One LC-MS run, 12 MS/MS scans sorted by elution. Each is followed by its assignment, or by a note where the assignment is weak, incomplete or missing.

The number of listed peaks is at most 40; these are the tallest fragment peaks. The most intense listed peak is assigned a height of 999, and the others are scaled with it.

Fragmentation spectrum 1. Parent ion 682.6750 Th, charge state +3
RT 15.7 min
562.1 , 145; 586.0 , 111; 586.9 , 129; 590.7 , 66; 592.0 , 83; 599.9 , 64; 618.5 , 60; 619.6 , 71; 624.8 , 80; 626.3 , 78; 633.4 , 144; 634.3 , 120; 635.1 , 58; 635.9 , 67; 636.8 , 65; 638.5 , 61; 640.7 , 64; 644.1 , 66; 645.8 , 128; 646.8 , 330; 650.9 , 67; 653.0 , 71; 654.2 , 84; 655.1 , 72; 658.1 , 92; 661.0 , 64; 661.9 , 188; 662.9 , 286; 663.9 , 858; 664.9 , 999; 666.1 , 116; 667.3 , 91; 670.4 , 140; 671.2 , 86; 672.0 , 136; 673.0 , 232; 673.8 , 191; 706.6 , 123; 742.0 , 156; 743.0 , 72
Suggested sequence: APSSRPGAGASTSAAAAAGPSSSK as its M+2 isotope
Confidence in the match: tentative, 55%
Close rivals: none in contention
Annotated peaks:
* 562.1 = y6
* 633.4 = y7
* 706.6 = b17^2+
* 742.0 = b18^2+

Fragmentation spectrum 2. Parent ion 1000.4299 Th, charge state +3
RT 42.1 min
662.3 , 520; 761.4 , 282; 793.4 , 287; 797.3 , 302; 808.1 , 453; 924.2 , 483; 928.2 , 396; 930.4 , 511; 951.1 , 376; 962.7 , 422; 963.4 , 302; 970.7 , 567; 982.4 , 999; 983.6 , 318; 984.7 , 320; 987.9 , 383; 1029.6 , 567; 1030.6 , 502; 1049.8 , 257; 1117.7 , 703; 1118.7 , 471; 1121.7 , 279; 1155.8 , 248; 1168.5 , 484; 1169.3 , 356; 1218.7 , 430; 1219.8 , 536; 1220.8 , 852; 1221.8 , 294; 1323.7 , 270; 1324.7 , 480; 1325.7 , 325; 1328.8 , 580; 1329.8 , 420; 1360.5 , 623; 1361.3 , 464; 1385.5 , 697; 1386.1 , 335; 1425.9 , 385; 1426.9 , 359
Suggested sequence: VEIGEEVEM[+15.9949]GEGEKEGEEEVGKEEAME as its M+2 isotope
Confidence in the match: fairly confident, 90%
Close rivals: none in contention
Annotated peaks:
* 793.4 = y7
* 797.3 = y14^2+
* 951.1 = b26^3+
* 1121.7 = y20^2+
* 1218.7 = b11
* 1324.7 = b24^2+
* 1328.8 = y24^2+
* 1360.5 = b25^2+
* 1385.5 = y25^2+
* 1425.9 = b26^2+

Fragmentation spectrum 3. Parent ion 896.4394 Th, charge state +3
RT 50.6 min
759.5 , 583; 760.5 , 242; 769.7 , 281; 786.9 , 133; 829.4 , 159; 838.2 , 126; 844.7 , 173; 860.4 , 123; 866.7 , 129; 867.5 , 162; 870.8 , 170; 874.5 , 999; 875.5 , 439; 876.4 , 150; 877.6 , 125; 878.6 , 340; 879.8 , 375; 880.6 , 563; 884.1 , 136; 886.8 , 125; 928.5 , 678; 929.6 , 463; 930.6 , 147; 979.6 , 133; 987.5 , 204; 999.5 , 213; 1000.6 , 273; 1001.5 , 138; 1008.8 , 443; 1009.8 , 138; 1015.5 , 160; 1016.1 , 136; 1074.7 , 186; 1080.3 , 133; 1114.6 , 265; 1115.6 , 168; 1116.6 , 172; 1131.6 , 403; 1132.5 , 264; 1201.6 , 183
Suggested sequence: GVIQAC[+57.0215]EAVADSPASVGSLDPDTAISR as its M+1 isotope
Confidence in the match: fairly confident, 90%
Close rivals: none in contention
Annotated peaks:
* 759.5 = y7
* 760.5 = y7 M+1
* 786.9 = y16^2+
* 829.4 = b8
* 844.7 = y17^2+
* 874.5 = y8
* 875.5 = y8 M+1
* 879.8 = y18^2+
* 928.5 = b9
* 987.5 = y9
* 999.5 = b10
* 1074.7 = y10
* 1114.6 = b11
* 1115.6 = b11 M+1
* 1131.6 = y11
* 1132.5 = y11 M+1
* 1201.6 = b12

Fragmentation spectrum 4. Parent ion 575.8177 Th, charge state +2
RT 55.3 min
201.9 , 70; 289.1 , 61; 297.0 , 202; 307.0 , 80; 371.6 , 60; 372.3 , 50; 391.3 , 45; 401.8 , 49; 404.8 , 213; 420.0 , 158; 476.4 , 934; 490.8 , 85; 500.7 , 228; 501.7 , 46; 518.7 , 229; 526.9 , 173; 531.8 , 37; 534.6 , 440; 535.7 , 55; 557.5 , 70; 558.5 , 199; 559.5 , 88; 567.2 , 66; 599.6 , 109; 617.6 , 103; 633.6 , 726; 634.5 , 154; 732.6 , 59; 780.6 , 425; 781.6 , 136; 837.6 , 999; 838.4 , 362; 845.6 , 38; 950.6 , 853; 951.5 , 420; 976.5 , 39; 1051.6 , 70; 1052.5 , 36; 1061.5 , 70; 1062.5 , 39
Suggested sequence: VTLGFVDLMR
Confidence in the match: confident, 99%
Close rivals: none in contention
Annotated peaks:
* 371.6 = b4
* 518.7 = b5
* 534.6 = y4
* 535.7 = y4 M+1
* 567.2 = precursor-H2O^2+
* 599.6 = b6-H2O
* 617.6 = b6
* 633.6 = y5
* 634.5 = y5 M+1
* 732.6 = b7
* 780.6 = y6
* 781.6 = y6 M+1
* 837.6 = y7
* 838.4 = y7 M+1
* 845.6 = b8
* 950.6 = y8
* 951.5 = y8 M+1
* 976.5 = b9
* 1051.6 = y9
* 1052.5 = y9 M+1

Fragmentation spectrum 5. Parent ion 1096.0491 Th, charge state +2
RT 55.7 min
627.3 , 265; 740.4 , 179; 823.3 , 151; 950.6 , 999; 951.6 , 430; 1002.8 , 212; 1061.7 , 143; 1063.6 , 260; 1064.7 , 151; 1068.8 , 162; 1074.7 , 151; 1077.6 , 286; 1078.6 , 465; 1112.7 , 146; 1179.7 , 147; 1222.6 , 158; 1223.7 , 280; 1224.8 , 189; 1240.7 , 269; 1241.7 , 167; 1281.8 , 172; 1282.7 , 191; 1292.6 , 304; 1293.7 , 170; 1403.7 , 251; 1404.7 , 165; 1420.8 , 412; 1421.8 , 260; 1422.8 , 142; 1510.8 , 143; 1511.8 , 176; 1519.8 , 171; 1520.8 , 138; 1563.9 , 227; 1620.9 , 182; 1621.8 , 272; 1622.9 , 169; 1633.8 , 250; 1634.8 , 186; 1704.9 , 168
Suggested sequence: SVEGLANVQNDLPLLSDYDK as its M+1 isotope
Confidence in the match: confident, 99%
Close rivals: none in contention
Annotated peaks:
* 627.3 = y5
* 740.4 = y6
* 950.6 = y8
* 951.6 = y8 M+1
* 1002.8 = y18^2+
* 1063.6 = y9
* 1064.7 = y9 M+1
* 1222.6 = b12-H2O
* 1223.7 = b12-NH3
* 1224.8 = b12-NH3 M+1
* 1240.7 = b12
* 1241.7 = b12 M+1
* 1292.6 = y11
* 1293.7 = y11 M+1
* 1403.7 = y12-NH3
* 1404.7 = y12-NH3 M+1
* 1420.8 = y12
* 1421.8 = y12 M+1
* 1519.8 = y13
* 1520.8 = y13 M+1
* 1563.9 = b15
* 1633.8 = y14
* 1634.8 = y14 M+1
* 1704.9 = y15

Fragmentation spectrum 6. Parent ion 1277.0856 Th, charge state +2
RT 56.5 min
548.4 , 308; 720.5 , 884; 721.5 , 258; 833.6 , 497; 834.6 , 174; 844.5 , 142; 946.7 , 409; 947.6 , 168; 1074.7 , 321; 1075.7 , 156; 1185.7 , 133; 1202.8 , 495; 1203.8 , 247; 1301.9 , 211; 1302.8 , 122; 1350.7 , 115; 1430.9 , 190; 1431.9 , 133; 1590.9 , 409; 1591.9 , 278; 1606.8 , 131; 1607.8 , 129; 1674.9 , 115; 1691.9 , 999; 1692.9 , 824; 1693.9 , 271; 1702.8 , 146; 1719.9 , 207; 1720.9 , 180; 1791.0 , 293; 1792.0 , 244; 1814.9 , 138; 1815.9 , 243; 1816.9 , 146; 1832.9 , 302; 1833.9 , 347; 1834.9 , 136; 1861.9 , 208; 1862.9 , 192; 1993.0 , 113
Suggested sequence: NSAGTEMAVTC[+57.0215]EVQQLLGDNC[+57.0215]VR as its M+1 isotope
Confidence in the match: confident, 99%
Close rivals: none in contention
Annotated peaks:
* 548.4 = y4
* 720.5 = y6
* 721.5 = y6 M+1
* 833.6 = y7
* 834.6 = y7 M+1
* 844.5 = b9-NH3
* 946.7 = y8
* 947.6 = y8 M+1
* 1074.7 = y9
* 1075.7 = y9 M+1
* 1185.7 = y10-NH3
* 1202.8 = y10
* 1203.8 = y10 M+1
* 1301.9 = y11
* 1302.8 = y11 M+1
* 1350.7 = b13
* 1430.9 = y12
* 1431.9 = y12 M+1
* 1590.9 = y13
* 1591.9 = y13 M+1
* 1606.8 = b15
* 1607.8 = b15 M+1
* 1674.9 = y14-NH3
* 1691.9 = y14
* 1692.9 = y14 M+1
* 1702.8 = b16-NH3
* 1719.9 = b16
* 1720.9 = b16 M+1
* 1791.0 = y15
* 1792.0 = y15 M+1
* 1814.9 = b17-H2O
* 1815.9 = b17-NH3
* 1816.9 = b17-NH3 M+1
* 1832.9 = b17
* 1833.9 = b17 M+1
* 1861.9 = y16
* 1862.9 = y16 M+1
* 1993.0 = y17

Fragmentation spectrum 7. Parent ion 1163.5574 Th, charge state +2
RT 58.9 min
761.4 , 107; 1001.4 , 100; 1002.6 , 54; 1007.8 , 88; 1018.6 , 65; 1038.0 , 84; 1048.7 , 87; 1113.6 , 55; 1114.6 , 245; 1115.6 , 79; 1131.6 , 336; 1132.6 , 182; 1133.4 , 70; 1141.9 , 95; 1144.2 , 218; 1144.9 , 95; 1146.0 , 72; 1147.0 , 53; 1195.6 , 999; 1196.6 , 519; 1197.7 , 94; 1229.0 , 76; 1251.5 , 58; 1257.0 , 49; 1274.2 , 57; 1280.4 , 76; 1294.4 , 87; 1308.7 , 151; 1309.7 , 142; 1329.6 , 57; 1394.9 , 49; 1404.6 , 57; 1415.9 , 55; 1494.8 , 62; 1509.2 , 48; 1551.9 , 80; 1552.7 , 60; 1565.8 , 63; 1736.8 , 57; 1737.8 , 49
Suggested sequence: VDYIVANGWIPC[+57.0215]LEFAESDK
Confidence in the match: fairly confident, 90%
Close rivals: none in contention
Annotated peaks:
* 1001.4 = b9-NH3
* 1002.6 = b9-NH3 M+1
* 1018.6 = b9
* 1113.6 = b10-H2O
* 1114.6 = b10-NH3
* 1115.6 = b10-NH3 M+1
* 1131.6 = b10
* 1132.6 = b10 M+1
* 1195.6 = y10
* 1196.6 = y10 M+1
* 1308.7 = y11
* 1309.7 = y11 M+1
* 1494.8 = y12
* 1551.9 = y13
* 1552.7 = y13 M+1
* 1736.8 = y15
* 1737.8 = y15 M+1

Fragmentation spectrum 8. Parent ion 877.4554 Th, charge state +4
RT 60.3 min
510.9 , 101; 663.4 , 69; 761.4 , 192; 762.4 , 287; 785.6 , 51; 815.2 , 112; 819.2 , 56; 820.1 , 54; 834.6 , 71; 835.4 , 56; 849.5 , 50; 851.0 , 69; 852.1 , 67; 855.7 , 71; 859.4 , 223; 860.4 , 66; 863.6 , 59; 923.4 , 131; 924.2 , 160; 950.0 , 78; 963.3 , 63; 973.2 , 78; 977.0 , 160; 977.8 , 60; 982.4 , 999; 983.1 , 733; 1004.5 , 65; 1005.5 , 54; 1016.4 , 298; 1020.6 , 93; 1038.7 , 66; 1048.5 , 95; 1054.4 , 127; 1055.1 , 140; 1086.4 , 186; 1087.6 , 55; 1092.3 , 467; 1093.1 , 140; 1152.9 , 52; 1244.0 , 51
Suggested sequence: TMLDTPGPYLLEVMVPHIEHVLPM[+15.9949]IPGGASFK as its M+1 isotope
Confidence in the match: leaning, 70%
Close rivals: none in contention
Annotated peaks:
* 510.9 = y10^2+
* 663.4 = y7
* 923.4 = y9
* 950.0 = y26^3+
* 973.2 = y18^2+
* 982.4 = y27^3+
* 1004.5 = b18^2+
* 1020.6 = y10
* 1038.7 = y19^2+
* 1054.4 = y29^3+
* 1092.3 = y30^3+
* 1152.9 = y21^2+
* 1244.0 = b22^2+

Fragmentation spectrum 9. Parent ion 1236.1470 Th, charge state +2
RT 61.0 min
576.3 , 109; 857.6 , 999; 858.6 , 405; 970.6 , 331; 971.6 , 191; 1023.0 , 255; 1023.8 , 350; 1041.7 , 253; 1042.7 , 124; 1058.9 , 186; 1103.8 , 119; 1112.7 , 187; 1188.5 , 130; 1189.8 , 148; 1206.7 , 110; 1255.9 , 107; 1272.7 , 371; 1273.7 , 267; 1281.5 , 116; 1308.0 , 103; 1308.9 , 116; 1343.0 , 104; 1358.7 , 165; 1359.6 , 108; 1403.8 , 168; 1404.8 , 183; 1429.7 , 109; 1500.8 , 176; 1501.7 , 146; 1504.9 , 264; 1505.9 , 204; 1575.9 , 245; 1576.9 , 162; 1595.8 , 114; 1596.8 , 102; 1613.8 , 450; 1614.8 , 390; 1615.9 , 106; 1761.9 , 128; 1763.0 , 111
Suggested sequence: GIALAPADWATMC[+57.0215]AALPAISSALAK as its M+1 isotope
Confidence in the match: confident, 99%
Close rivals: none in contention
Annotated peaks:
* 576.3 = y6 or b7-H2O
* 857.6 = y9
* 858.6 = y9 M+1
* 970.6 = y10
* 971.6 = y10 M+1
* 1023.0 = y20^2+
* 1041.7 = y11
* 1042.7 = y11 M+1
* 1058.9 = y21^2+
* 1112.7 = y12
* 1272.7 = y13
* 1273.7 = y13 M+1
* 1358.7 = b13
* 1359.6 = b13 M+1
* 1403.8 = y14
* 1404.8 = y14 M+1
* 1429.7 = b14
* 1500.8 = b15
* 1501.7 = b15 M+1
* 1504.9 = y15
* 1505.9 = y15 M+1
* 1575.9 = y16
* 1576.9 = y16 M+1
* 1595.8 = b16-H2O
* 1596.8 = b16-H2O M+1
* 1613.8 = b16
* 1614.8 = b16 M+1
* 1761.9 = y17
* 1763.0 = y17 M+1

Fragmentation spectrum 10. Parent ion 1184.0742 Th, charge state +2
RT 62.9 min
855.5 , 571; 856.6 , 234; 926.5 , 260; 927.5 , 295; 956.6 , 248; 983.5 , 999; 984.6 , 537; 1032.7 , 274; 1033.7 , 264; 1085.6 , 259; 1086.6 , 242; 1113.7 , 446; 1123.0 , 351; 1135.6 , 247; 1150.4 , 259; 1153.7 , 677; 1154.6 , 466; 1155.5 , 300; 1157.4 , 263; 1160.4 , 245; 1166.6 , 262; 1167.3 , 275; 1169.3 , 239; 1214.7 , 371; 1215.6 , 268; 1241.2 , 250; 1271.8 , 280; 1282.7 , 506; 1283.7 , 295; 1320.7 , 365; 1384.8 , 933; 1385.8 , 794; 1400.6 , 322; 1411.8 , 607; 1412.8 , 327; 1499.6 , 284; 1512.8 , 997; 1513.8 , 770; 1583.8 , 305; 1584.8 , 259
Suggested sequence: LGLSIDEEVEEGLGAADDDLPPL
Confidence in the match: fairly confident, 90%
Close rivals: none in contention
Annotated peaks:
* 855.5 = y8
* 856.6 = y8 M+1
* 926.5 = y9
* 956.6 = b9
* 983.5 = y10
* 984.6 = y10 M+1
* 1085.6 = b10
* 1135.6 = y12-H2O
* 1153.7 = y12
* 1154.6 = y12 M+1
* 1214.7 = b11
* 1215.6 = b11 M+1
* 1271.8 = b12
* 1282.7 = y13
* 1283.7 = y13 M+1
* 1384.8 = b13
* 1385.8 = b13 M+1
* 1411.8 = y14
* 1412.8 = y14 M+1
* 1512.8 = b15
* 1513.8 = b15 M+1
* 1583.8 = b16
* 1584.8 = b16 M+1

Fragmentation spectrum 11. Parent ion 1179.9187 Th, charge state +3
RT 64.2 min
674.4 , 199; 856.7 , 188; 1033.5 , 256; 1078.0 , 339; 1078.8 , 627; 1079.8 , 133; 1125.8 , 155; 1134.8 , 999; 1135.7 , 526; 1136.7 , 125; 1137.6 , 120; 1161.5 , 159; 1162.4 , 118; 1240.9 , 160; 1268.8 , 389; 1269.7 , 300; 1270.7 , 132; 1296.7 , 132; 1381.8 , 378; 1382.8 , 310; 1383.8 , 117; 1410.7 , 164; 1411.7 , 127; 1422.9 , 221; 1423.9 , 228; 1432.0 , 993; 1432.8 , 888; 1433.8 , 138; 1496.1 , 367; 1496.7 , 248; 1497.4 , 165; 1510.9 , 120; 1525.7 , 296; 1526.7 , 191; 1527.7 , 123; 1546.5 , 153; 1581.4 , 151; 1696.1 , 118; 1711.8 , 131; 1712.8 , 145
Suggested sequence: FEVAVQPGDLLVLGTDGLWDNC[+57.0215]FDEEVASVLK as its M+2 isotope
Confidence in the match: tentative, 50%
Close rivals: FEVAVQPGDLLVLGTDGLWDN[+0.9840]C[+57.0215]FDEEVASVLK as its M+1 isotope - tentative, 40%
Deamidation and a 13C precursor both add about 1 Da.
Annotated peaks under the best match:
* 674.4 = b6
* 856.7 = b17^2+ or y14^2+
* 1078.0 = y19^2+
* 1125.8 = y20-H2O^2+
* 1134.8 = y20^2+
* 1240.9 = y22^2+
* 1268.8 = b12
* 1269.7 = b12 M+1
* 1296.7 = y11
* 1381.8 = b13
* 1382.8 = b13 M+1
* 1410.7 = y12
* 1411.7 = y12 M+1
* 1422.9 = y26-H2O^2+
* 1432.0 = y26^2+
* 1496.1 = y27^2+
* 1525.7 = y13
* 1526.7 = y13 M+1
* 1711.8 = y14
* 1712.8 = y14 M+1

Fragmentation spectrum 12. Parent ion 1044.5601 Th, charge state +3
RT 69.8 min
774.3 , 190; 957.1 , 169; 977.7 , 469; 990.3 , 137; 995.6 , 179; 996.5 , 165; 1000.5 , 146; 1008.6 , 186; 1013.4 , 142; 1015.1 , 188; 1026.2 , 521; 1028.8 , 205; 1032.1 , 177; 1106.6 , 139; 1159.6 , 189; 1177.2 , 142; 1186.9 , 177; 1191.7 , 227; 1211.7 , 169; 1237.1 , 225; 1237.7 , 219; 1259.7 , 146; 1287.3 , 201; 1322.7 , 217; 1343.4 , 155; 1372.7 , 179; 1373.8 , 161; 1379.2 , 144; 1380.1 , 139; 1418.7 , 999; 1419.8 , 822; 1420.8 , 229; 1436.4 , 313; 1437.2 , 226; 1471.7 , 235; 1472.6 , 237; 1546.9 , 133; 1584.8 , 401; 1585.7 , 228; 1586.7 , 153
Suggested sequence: AETDQLTHVYTLVIKPDNTYQVLIDLK as its M+1 isotope
Confidence in the match: leaning, 80%
Close rivals: none in contention
Annotated peaks:
* 774.3 = y13^2+
* 977.7 = y25^3+
* 995.6 = b9 or b26^3+
* 1186.9 = y20^2+
* 1237.1 = y21^2+
* 1259.7 = b11
* 1372.7 = b12
* 1373.8 = b12 M+1
* 1379.2 = b24^2+
* 1418.7 = y12
* 1419.8 = y12 M+1
* 1436.4 = b25^2+
* 1471.7 = b13
* 1472.6 = b13 M+1
* 1546.9 = y13
* 1584.8 = b14
* 1585.7 = b14 M+1

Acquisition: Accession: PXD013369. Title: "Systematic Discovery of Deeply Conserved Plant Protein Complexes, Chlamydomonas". Biological source: Chlamydomonas reinhardtii. Co-fractionation mass spectrometry (CF-MS) of Chlamydomonas reinhardtii native protein extracts, used to find conserved plant protein complexes. Whole-organism extract of strain UTEX 90 was separated by size exclusion and by ion exchange chromatography. An attempted nuclear extract of the cell-wall-less strain UTEX 2337 was separated by size exclusion. Each fraction was analysed by LC-MS/MS. The proteins underwent trypsin digestion. Fragmentation technique: CID. Expect fragment mass errors of up to 0.5 m/z.